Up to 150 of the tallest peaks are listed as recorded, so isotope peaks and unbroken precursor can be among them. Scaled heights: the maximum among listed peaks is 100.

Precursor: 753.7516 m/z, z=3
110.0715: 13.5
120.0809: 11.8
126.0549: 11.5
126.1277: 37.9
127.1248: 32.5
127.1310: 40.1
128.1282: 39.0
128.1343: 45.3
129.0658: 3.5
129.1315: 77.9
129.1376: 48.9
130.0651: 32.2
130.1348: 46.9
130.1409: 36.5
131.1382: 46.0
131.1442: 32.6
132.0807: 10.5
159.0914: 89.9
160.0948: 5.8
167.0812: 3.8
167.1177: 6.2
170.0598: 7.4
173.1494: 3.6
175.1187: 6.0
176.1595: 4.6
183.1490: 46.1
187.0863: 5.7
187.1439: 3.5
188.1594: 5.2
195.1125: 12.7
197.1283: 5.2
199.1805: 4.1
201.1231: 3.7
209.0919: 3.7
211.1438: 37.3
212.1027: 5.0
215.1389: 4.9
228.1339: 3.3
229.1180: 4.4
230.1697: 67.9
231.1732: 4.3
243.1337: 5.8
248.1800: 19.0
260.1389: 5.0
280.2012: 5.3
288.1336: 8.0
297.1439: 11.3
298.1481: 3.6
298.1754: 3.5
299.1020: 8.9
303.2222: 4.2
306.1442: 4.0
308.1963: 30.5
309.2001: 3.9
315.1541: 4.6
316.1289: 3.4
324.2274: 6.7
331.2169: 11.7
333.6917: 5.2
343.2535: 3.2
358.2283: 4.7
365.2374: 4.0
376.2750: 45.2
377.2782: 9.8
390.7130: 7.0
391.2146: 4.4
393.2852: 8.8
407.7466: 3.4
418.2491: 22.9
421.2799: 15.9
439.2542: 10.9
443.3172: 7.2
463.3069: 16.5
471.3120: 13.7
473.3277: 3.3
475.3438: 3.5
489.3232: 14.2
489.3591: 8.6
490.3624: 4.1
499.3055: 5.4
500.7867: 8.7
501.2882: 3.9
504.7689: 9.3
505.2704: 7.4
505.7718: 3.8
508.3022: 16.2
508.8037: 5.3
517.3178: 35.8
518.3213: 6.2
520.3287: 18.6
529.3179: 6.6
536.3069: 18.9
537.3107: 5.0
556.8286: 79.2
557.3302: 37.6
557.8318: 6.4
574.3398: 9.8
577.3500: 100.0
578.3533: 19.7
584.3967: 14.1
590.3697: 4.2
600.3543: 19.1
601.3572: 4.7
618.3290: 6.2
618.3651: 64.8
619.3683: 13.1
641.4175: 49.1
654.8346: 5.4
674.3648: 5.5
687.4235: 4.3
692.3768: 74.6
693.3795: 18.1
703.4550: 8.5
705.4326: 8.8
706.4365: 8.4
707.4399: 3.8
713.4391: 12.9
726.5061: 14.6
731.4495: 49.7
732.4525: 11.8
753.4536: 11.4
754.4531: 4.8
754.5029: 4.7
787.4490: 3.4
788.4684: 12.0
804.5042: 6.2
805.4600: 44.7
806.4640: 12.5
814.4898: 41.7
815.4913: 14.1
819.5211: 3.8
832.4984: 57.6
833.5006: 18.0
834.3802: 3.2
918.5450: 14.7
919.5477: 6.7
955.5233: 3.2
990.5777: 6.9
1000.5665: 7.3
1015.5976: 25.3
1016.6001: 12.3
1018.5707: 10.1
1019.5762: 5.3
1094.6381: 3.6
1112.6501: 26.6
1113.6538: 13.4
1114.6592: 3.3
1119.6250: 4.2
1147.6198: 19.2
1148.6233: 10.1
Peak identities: y1 +K[TMT6plex] 376.2750, y2 +S 463.3069, y3 +G 520.3287, y4 +G 577.3500, y5 +D 692.3768, y6 +L 805.4600, y7 +L 918.5450, y8 +P 1015.5976, y8^2+ 508.3022, y9 +P 1112.6501, y9^2+ 556.8286, b1 +[TMT6plex]-T 331.2169, b2 +S 418.2491, b3 +V 517.3178, b4 +T 618.3651, b5 +L 731.4495, b6 +T 832.4984, b7 +W 1018.5707, b8 +E 1147.6198, y5-H2O 674.3648, y6-H2O 787.4490, y9-H2O 1094.6381, b3-H2O 499.3055, b4-H2O 600.3543, b5-H2O 713.4391, b6-H2O 814.4898, b7-H2O 1000.5665, a1 303.2222, a3 489.3232, a4 590.3697, a5 703.4550, a6 804.5042, a7 990.5777, a8 1119.6250, int(PP-CO) 167.1177, int(PL-CO) 183.1490, int(TL-CO) 187.1439, int(PP) 195.1125, int(TL-H2O) 197.1283, int(VT) 201.1231, int(PL) 211.1438, int(TL) 215.1389, int(LD) 229.1180, int(TW-CO) 260.1389, int(TW) 288.1336, int(PPL) 308.1963, int(WE) 316.1289, int(PLL) 324.2274, int(PPLL) 421.2799, int(PLLD) 439.2542, int(PPLLD) 536.3069, Imm-W 159.0914, tag ion 230.1697, reporter ion 126.1277, reporter ion 127.1248, reporter ion 127.1310, reporter ion 128.1282, reporter ion 128.1343, reporter ion 129.1315, reporter ion 129.1376, reporter ion 130.1348, reporter ion 130.1409, reporter ion 131.1382, reporter ion 131.1442, Imm-W isotope 160.0948, tag ion isotope 231.1732, int(PPL) isotope 309.2001, y1 isotope 377.2782, y8^2+ isotope 508.8037, b3 isotope 518.3213, int(PPLLD) isotope 537.3107, y9^2+ isotope 557.3302, y9^2+ 2nd isotope 557.8318, y4 isotope 578.3533, b4-H2O isotope 601.3572, b4 isotope 619.3683, y5 isotope 693.3795, b5 isotope 732.4525, y6 isotope 806.4640, b6-H2O isotope 815.4913, b6 isotope 833.5006, y7 isotope 919.5477, y8 isotope 1016.6001, b7 isotope 1019.5762, y9 isotope 1113.6538, y9 2nd isotope 1114.6592, b8 isotope 1148.6233
Candidates:
* [TMT6plex]-TSVTLTWEPPLLDGGSK[TMT6plex] (0.99)
Modified residues: a TMT 6/10/11-plex tag on the N-terminus and a TMT 6/10/11-plex tag on K17
Elemental formula: C97[13C]8H169N21[15N]2O31
Calculated mass: 2258.2564 Da
Mass error: -10.4 ppm
Cleavages seen: 16 of 16
Protein: Titin (TTN, A0A5F5PKC5)
Order not fixed by the main ion series: none

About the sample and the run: Sampled organism(s): Equus caballus. Sample conditions: strain: Thoroughbred; material: gluteus medius muscle; mixed groups: 5 RER-susceptible and 5 control horses in one TMT11 multiplex. The protease here was trypsin. Source instrument: Q Exactive HF.